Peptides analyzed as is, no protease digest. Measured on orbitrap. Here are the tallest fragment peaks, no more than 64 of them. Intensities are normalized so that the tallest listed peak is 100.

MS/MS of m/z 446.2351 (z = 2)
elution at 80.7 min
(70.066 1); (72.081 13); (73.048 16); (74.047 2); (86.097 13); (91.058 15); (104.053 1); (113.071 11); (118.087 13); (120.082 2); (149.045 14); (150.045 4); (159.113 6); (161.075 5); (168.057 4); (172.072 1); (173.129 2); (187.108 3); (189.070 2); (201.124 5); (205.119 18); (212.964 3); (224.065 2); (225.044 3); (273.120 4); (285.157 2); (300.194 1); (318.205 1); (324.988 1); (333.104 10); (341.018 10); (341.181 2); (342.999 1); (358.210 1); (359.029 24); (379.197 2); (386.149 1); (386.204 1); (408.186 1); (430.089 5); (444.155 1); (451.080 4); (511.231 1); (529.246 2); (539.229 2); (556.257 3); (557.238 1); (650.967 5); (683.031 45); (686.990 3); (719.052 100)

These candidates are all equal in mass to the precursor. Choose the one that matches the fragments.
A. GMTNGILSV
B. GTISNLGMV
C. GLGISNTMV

Choice A, GMTNGILSV. Matches among the b and y ions: 4 for A, 1 for B and 1 for C.

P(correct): 0.98
Identified fragments:
72.08,V immonium
86.10,L/I immonium
104.05,M immonium
118.09,y1
161.08,a2
187.11,y2-H2O
189.07,b2
205.12,y2
300.19,y3-H2O
318.21,y3
386.15,b4-H2O
444.16,b5-NH3
556.26,b6-H2O
557.24,b6-NH3